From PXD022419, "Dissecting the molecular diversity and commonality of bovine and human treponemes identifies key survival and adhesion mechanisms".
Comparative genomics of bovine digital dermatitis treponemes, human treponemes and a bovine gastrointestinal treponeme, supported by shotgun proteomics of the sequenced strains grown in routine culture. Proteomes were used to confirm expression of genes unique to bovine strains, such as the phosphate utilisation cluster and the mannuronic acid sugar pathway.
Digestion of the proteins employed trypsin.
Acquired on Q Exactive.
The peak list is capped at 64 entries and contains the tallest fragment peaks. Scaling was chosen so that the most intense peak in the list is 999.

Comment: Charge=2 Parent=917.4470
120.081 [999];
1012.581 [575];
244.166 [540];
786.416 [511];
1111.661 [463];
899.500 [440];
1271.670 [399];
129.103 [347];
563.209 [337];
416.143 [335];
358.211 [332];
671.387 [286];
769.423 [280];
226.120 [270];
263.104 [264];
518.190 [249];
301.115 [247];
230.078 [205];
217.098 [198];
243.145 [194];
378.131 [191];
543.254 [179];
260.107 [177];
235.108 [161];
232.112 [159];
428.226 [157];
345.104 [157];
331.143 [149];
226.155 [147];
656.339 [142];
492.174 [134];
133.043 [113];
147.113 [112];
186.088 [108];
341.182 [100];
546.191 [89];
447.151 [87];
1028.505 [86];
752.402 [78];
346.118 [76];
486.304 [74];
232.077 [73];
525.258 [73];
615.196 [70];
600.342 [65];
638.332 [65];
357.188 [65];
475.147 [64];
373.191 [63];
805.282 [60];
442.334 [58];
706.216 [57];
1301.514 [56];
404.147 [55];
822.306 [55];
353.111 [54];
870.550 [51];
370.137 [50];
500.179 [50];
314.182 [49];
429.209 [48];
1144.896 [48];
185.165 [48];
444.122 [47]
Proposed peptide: FDDNAC(cam)VLIDANKNPK [firm]
Mods: carbamidomethylation on C6 | Formula: C78H124N22O27S | Calculated monoisotopic mass: 1832.8727 Da | Precursor mass error: +3.7 ppm | Intensity explained: 80% | Bonds covered: 14 of 15 | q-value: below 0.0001 | Protein match: Large ribosomal subunit protein uL14 (rplN, A0A0B7H2R9) | Neutral mass: 1832.879 Da
Annotation: 120.081 = F immonium, 129.103 = y_1-H2O, 133.043 = C(cam) immonium, 147.113 = y_1, 186.088 = int NA, 226.155 = y_2-H2O, 230.078 = int DN, 232.077 = int AC(cam), 232.112 = int C(cam)V-CO, 235.108 = a_2, 243.145 = int NK, 244.166 = y_2, 260.107 = int C(cam)V, 263.104 = b_2, 301.115 = int DNA, 314.182 = int ANK, 331.143 = int AC(cam)V, 341.182 = y_3-NH3, 345.104 = int DDN, 346.118 = int NAC(cam), 357.188 = int NKN, 358.211 = y_3, 373.191 = int C(cam)VL, 378.131 = b_3, 416.143 = int DDNA, 428.226 = int ANKN, 429.209 = int DANK, 475.147 = b_4-NH3, 486.304 = y_4, 492.174 = b_4, 546.191 = b_5-NH3, 563.209 = b_5, 600.342 = y_5, 671.387 = y_6, 706.216 = b_6-NH3, 786.416 = y_7, 805.282 = b_7-NH3, 822.306 = b_7, 899.500 = y_8, 1012.581 = y_9, 1111.661 = y_10, 1271.670 = y_11